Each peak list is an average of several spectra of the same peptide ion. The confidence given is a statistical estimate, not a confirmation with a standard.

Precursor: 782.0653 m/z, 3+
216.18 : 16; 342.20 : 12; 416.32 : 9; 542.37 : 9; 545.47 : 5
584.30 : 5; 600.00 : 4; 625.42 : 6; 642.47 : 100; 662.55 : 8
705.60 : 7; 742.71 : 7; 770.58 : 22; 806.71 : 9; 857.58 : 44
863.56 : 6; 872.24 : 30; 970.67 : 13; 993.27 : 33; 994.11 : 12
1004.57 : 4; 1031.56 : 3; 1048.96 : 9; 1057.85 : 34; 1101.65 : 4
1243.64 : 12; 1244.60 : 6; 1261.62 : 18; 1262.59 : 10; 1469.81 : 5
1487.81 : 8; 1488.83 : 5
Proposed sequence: ETELEMQREDLLSKPEQIR (prob. 99%)
Formula: C98H166N28O36S; Intensity explained: 88%; Order not fixed by the main ion series: E1-T2, L4-E5, R8-E9, Q17-R19
Annotation: 342.20 is b3-H2O, 416.32 is y3, 542.37 is y9++, 545.47 is y4, 584.30 is b5-H2O, 600.00 is y10++, 625.42 is y5-NH3, 642.47 is y5, 662.55 is y16+++, 742.71 is y12++, 770.58 is y6, 806.71 is y13++, 857.58 is y7, 872.24 is y14++, 970.67 is y8, 993.27 is y16++, 1048.96 is y17-H2O++ or y17-NH3++, 1057.85 is y17++, 1243.64 is b10-H2O, 1261.62 is b10, 1262.59 is b10 M+1, 1469.81 is b12-H2O, 1487.81 is b12, 1488.83 is b12 M+1

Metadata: The biological material was derived from Zea mays. Ions fragmented via HCD. Expect fragment mass errors of up to 0.5 m/z.